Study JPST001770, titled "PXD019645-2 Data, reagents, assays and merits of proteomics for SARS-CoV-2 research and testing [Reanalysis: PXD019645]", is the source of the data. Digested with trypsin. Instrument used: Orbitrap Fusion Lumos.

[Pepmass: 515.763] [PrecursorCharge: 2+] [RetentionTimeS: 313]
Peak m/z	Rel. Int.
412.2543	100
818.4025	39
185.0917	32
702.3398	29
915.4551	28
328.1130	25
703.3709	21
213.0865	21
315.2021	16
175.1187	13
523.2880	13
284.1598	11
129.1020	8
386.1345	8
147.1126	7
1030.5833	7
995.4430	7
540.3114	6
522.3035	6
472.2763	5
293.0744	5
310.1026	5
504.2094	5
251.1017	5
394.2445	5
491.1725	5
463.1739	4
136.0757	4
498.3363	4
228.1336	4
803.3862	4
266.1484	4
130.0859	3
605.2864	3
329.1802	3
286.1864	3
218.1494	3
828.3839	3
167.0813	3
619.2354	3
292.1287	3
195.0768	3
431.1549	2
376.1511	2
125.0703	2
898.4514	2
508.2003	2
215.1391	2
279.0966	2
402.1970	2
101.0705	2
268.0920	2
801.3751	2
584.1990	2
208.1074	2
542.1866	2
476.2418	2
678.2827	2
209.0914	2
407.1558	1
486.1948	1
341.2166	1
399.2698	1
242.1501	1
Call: GGLTPEETAR - 0.90
Modified residues: none | Chemical formula: C42H71N13O17 | Calculated mass: 1029.5091 Da | Matched intensity: 12% | Bonds covered: 5 of 9 | Stretches of unproven order: G1-L3, E7-A9
Peak annotations: y1 = 175.1187; y4 = 476.2418; y5 = 605.2864; y6 = 702.3398; y7 = 803.3862; y7²⁺ = 402.1970; b3 = 228.1336; b4 = 329.1802; y8-H2O = 898.4514